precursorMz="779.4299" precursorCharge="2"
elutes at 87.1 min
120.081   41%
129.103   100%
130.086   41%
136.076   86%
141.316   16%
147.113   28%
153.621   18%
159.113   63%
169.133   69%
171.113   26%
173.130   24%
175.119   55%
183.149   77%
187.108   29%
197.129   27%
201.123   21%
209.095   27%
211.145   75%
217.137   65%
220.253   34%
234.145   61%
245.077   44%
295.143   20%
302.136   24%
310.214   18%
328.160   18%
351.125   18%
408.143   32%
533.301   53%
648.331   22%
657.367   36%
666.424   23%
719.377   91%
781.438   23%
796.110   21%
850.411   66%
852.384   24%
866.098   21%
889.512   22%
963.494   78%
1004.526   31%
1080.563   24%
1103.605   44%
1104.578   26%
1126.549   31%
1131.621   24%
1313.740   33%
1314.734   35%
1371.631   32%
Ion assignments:
- 147.113: y1 +K
- 234.145: y2 +S
- 533.301: y5 +ALD
- 648.331: y6 +D
- 889.512: y8 +KI
- 1004.526: y9 +D
- 1103.605: y10 +V
- 1313.740: y12 +PI
- 657.367: y12^2
- 129.103: y1-H2O
- 130.086: y1-NH3
- 217.137: a2
- 310.214: internal-PIV
- 666.424: internal-PIVDKI
- 1314.734: y12 iso1
Peptide call: IMPIVDKIDALDSK [99%]
Monoisotopic mass: 1556.8484 Da
Intensity explained: 32%
Cleavages seen: 8 of 13

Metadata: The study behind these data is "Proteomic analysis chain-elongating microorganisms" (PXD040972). Experimental condition: organism: Clostridium kluyveri-dominated enrichment culture; material: cell pellet; medium: mineral medium. Proteolysis was carried out with trypsin. The instrument was Q Exactive, and the fragmentation method was HCD.